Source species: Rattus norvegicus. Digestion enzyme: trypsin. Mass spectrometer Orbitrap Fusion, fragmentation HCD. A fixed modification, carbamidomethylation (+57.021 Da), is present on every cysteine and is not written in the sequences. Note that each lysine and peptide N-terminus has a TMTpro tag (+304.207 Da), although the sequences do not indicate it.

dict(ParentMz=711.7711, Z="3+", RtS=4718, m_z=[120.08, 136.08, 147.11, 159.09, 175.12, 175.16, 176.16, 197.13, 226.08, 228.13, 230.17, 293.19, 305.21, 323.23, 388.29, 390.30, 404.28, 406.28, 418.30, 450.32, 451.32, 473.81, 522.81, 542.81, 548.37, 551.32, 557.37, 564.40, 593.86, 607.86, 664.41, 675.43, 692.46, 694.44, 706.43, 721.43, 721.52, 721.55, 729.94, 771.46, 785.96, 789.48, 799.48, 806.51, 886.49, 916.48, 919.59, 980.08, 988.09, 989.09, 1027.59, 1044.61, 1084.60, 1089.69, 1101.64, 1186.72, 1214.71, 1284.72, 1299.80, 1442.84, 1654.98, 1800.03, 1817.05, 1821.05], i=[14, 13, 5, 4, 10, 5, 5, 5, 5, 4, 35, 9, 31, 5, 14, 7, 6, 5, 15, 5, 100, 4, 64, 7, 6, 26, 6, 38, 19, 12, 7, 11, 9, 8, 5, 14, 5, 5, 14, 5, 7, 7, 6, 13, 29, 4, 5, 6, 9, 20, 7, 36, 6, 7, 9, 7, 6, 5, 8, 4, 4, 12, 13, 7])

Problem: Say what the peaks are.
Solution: 451.32: y1 +K | 564.40: y2 +L | 692.46: y3 +Q | 806.51: y4 +N | 919.59: y5 +L | 1089.69: y7 +GL | 418.30: b1 +L | 1044.61: b6 | 522.81: b6++ | 1101.64: b7 +G | 551.32: b7++ | 1214.71: b8 +L | 607.86: b8++ | 664.41: b9++ +L | 721.43: b10++ +N | 675.43: y3-NH3 | 789.48: y4-NH3 | 1186.72: y8-H2O | 593.86: y8-H2O++ | 1299.80: y9-H2O | 771.46: y11-H2O++ | 557.37: b2-NH3 | 799.48: b4-NH3 | 1027.59: b6-NH3 | 1084.60: b7-NH3 | 542.81: b7-NH3++ | 390.30: a1 | 228.13: int(NL) | 305.21: intact tag

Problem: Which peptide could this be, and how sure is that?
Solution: LRQNLDGLLNQLK (99%)

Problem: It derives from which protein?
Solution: Cytoplasmic dynein 1 heavy chain 1 (Dync1h1, P38650), residues 1357 to 1369 (other genes whose proteins hold it: 1).

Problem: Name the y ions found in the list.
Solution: y1, y2, y3, y4, y5 and y7.

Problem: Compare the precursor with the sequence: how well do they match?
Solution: Error -0.6 ppm vs. calculated m/z 711.7715.

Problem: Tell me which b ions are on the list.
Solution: b1, b6, b7, b8, b9 and b10.